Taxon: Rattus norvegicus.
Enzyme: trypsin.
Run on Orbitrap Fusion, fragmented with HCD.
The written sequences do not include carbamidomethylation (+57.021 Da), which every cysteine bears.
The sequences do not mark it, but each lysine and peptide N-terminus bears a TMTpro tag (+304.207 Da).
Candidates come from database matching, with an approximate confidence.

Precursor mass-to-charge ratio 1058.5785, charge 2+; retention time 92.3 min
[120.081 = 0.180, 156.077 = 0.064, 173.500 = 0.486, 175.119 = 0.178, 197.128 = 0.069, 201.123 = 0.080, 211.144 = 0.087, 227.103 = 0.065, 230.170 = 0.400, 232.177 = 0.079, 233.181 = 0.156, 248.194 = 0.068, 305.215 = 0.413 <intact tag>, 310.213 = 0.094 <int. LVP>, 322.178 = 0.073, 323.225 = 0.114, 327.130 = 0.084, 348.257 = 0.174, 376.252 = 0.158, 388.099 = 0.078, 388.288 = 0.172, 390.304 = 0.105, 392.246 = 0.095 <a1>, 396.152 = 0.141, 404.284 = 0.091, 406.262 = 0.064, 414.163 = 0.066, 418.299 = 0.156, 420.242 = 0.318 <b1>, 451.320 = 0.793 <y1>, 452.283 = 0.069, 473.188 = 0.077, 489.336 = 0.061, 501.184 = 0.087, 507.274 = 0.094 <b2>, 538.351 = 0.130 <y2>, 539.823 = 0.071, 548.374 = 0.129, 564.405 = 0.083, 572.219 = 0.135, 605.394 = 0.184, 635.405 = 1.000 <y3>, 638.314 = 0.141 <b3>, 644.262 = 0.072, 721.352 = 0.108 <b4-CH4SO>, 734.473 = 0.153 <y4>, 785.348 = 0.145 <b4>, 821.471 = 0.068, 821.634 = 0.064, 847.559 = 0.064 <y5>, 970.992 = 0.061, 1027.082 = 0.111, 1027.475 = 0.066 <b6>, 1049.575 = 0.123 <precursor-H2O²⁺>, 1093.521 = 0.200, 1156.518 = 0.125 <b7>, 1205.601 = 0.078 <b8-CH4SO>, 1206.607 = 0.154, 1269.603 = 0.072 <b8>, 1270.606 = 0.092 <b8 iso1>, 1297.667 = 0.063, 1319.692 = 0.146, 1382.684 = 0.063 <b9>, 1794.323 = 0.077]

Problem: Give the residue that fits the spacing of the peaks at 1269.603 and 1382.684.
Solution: For a gap of 113.081, the match is leucine or isoleucine (L/I), with residue mass 113.084.

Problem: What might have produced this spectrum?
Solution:
  DSMM[Oxidation]IEELLVPSK, probability 98%

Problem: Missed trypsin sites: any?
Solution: No missed sites.